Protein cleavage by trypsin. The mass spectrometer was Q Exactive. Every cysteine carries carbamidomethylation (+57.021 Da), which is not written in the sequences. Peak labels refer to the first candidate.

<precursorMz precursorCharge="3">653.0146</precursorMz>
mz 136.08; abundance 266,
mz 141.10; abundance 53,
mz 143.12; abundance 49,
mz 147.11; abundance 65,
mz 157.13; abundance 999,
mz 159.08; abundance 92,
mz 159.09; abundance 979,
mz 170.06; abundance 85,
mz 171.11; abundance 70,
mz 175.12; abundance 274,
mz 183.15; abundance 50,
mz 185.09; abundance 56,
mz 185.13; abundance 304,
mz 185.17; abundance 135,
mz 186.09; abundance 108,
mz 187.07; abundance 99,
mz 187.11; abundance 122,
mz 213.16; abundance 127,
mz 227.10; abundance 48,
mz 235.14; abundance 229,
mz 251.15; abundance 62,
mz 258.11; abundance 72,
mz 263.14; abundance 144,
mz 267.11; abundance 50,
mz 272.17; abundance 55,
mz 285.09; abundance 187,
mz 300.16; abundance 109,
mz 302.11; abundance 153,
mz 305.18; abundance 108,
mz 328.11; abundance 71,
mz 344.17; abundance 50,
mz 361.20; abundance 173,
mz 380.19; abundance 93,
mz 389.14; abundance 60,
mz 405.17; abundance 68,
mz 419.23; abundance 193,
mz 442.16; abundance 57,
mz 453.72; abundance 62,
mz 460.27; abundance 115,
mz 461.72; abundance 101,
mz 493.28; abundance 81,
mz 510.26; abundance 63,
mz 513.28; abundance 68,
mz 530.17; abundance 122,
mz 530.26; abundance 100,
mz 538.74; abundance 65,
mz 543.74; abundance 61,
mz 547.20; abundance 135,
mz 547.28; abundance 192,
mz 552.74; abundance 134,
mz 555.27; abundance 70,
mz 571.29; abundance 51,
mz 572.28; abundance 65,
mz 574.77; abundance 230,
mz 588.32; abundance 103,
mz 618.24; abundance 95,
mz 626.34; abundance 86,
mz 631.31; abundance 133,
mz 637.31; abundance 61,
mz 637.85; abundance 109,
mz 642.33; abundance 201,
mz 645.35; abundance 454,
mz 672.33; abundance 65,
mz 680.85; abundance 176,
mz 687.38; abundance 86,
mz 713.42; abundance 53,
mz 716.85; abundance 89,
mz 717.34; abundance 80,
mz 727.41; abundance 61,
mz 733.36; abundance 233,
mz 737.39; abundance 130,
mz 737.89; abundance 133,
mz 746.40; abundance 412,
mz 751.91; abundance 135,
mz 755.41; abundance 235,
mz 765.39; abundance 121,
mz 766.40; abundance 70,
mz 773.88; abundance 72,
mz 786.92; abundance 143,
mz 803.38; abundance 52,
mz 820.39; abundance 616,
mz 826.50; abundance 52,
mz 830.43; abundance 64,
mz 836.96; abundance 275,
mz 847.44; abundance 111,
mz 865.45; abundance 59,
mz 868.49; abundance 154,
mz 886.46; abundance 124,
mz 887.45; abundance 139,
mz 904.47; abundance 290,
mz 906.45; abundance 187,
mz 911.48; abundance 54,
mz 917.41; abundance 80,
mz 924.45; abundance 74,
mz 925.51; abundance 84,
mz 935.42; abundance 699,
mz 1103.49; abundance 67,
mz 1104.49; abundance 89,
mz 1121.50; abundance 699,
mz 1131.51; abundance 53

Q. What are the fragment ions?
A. y1 175.12; y2 361.20; y3 460.27; y4 588.32; y5 645.35; y6 746.40; y7 847.44; y8 904.47; b2 263.14; b4 513.28; b5 642.33; b6 755.41; b7 868.49; b8 925.51; y2-NH3 344.17; y8-H2O 886.46; y8-NH3 887.45; b10-NH3(2+) 547.28; a2 235.14; a6 727.41; LHE internal 380.19; LHEL internal 493.28; Y immonium 136.08; W immonium 159.09

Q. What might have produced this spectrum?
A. YVLHELLGQGTTGQVWR [confident, 99%]
Another precursor seems to contribute: AIWDSWQNGTK/2 at m/z 653.31, with y1 147.11; b2 185.13; y3 305.18; y4 419.23; y6 733.36; y7 820.39; y8 935.42; y9 1121.50